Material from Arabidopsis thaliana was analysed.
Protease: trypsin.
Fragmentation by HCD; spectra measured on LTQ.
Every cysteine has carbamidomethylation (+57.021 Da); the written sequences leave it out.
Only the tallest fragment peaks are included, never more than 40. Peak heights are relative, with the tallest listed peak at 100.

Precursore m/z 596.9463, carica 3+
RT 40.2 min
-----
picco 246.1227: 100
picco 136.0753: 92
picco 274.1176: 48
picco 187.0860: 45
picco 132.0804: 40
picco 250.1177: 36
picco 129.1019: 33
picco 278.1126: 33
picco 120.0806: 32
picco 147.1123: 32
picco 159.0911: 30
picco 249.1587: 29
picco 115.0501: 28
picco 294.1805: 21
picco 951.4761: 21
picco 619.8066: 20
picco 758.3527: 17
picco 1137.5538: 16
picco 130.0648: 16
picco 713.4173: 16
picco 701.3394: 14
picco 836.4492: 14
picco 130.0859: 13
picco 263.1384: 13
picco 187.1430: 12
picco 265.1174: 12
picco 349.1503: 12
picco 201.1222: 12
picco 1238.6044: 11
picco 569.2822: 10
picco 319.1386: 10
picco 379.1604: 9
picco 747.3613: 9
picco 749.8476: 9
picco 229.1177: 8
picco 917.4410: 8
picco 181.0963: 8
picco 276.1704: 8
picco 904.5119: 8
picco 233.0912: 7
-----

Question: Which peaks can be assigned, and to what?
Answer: 147.1123 = y1; 294.1805 = y2; 836.4492 = y7; 951.4761 = y8; 1137.5538 = y9; 569.2822 = y9++; 1238.6044 = y10; 619.8066 = y10++; 701.3394 = y11++; 758.3527 = y12++; 274.1176 = b2; 129.1019 = y1-H2O; 130.0859 = y1-NH3; 276.1704 = y2-H2O; 749.8476 = y12-NH3++; 246.1227 = a2; 201.1222 = EV-CO internal; 229.1177 = EV internal; 250.1177 = NY-CO internal; 265.1174 = YT internal; 278.1126 = NY internal; 379.1604 = NYT internal; 120.0806 = immonium F; 136.0753 = immonium Y; 159.0911 = immonium W

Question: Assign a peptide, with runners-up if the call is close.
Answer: {"SWNYTWDGKEEVFK": "99%"}

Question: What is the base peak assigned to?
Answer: For m/z 246.1227, the assignment is a2: the first 2 residues (SW), charge 1+, minus CO.

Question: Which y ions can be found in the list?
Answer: y1, y2, y7, y8, y9, y10, y11 and y12.

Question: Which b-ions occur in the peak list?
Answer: b2.